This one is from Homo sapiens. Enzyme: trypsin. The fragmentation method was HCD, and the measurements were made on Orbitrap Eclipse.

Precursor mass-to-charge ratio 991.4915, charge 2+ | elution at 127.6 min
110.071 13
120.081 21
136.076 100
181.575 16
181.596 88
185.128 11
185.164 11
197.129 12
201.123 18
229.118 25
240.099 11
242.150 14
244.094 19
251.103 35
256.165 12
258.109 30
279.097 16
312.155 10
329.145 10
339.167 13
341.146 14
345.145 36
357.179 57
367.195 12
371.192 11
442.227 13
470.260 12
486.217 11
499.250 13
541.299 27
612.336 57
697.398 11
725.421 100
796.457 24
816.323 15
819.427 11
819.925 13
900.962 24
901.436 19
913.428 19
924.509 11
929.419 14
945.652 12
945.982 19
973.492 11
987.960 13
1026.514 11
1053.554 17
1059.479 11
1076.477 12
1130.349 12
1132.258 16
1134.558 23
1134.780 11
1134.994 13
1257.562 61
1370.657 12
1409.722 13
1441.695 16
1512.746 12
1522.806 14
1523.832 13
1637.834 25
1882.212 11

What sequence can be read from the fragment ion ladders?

At charge 2+, a precursor m/z of 991.4915 gives a neutral mass of 1980.968 Da.

y series, read from the C-terminus, starting from water plus a proton (19.018):
y2 345.145: +326.127 = perhaps Y + Y
y 929.419: +584.274 = an unresolved gap
y 1257.562: +328.143 = an unresolved gap
y 1370.657: +113.095 = L/I
y 1441.695: +71.038 = A
y 1512.746: +71.051 = A
Beyond the last y ion, up to the whole peptide (MH+): 469.23 = an unresolved gap

The b ions, taken from the N-terminus, build up from a proton (1.007):
b2 229.118: +228.111 = a gap, perhaps D + L/I, or E + V, or M + P
b3 357.179: +128.061 = Q
b4 470.260: +113.081 = L/I
b5 541.299: +71.039 = A
b6 612.336: +71.037 = A
b7 725.421: +113.085 = L/I
b8 796.457: +71.036 = A
b9 924.509: +128.052 = Q
b10 1053.554: +129.045 = E
b 1409.722: +356.168 = an unresolved gap
b 1522.806: +113.084 = L/I
b 1637.834: +115.028 = D
Spacing between the final b ion and MH+ minus water: 326.13 = perhaps Y + Y

From these steps alone: <gap 228.111>QLAALAQE<gap 356.168>LD<gap 326.127>. Mass does not tell L from I, so L stands for either.

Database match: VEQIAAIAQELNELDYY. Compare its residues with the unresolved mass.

228.111 = VE (calculated 228.111)
356.168 = LNE (calculated 356.170)
326.127 = YY (calculated 326.127)
Total: 1980.968 Da calculated, 1980.968 Da from the precursor.

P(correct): 0.99
Fragment ions: 725.421 -> b_7, 136.076 -> Imm-Y, 1257.562 -> y_10, 612.336 -> b_6, 357.179 -> b_3, 345.145 -> y_2, 251.103 -> internal DY-CO, 258.109 -> internal EQ, 541.299 -> b_5, 1637.834 -> b_15, 229.118 -> b_2, 796.457 -> b_8, 244.094 -> internal NE, 201.123 -> a_2, 1053.554 -> b_10, 279.097 -> internal DY, 1441.695 -> y_12, 1522.806 -> b_14, 242.150 -> internal QI, 929.419 -> y_7, 339.167 -> b_3-H2O, 1409.722 -> b_13, 442.227 -> internal EQIA, 1370.657 -> y_11, 256.165 -> internal IAA, 470.260 -> b_4, 1512.746 -> y_13, 924.509 -> b_9, 240.099 -> internal EQ-H2O, 185.128 -> internal IA, 486.217 -> internal ELNE, 371.192 -> internal EQI, 329.145 -> internal AQE